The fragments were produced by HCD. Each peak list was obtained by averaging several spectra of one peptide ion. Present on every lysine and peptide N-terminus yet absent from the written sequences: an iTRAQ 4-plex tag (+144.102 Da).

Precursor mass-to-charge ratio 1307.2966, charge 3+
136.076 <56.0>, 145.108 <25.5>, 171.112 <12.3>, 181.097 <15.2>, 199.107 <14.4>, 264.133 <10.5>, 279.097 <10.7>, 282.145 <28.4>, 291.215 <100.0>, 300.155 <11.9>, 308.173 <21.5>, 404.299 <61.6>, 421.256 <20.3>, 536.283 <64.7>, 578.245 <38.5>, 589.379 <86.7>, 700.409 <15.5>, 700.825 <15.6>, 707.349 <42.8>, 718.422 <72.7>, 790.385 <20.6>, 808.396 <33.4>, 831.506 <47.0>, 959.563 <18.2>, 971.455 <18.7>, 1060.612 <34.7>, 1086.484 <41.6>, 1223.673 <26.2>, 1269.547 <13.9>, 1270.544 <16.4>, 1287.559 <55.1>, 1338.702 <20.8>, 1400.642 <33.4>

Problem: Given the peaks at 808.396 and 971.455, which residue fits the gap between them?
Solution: Delta = 163.059; match: tyrosine (Y) (residue mass 163.063).

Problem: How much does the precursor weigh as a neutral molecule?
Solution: 3918.868 Da, where the mass equals 3 times (m/z − 1.00728).

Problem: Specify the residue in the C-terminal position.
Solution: Lysine, symbol K.

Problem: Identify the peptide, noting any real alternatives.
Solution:
* YIDGNTYDSNIYSANNGIPTTYDYTQIEGQLK (confidence 0.99)

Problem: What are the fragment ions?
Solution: 291.215 (y1); 404.299 (y2); 589.379 (y4); 718.422 (y5); 831.506 (y6); 959.563 (y7); 1060.612 (y8); 1223.673 (y9); 1338.702 (y10); 308.173 (b1); 421.256 (b2); 536.283 (b3); 707.349 (b5); 808.396 (b6); 971.455 (b7); 1086.484 (b8); 1287.559 (b10); 1400.642 (b11); 700.409 (y5-H2O); 790.385 (b6-H2O); 1269.547 (b10-H2O); 1270.544 (b10-NH3); 171.112 (GI internal); 181.097 (PT-H2O internal); 199.107 (PT internal); 279.097 (YD internal); 282.145 (PTT-H2O internal); 300.155 (PTT internal); 578.245 (PTTYD internal); 136.076 (immonium Y); 145.108 (tag ion)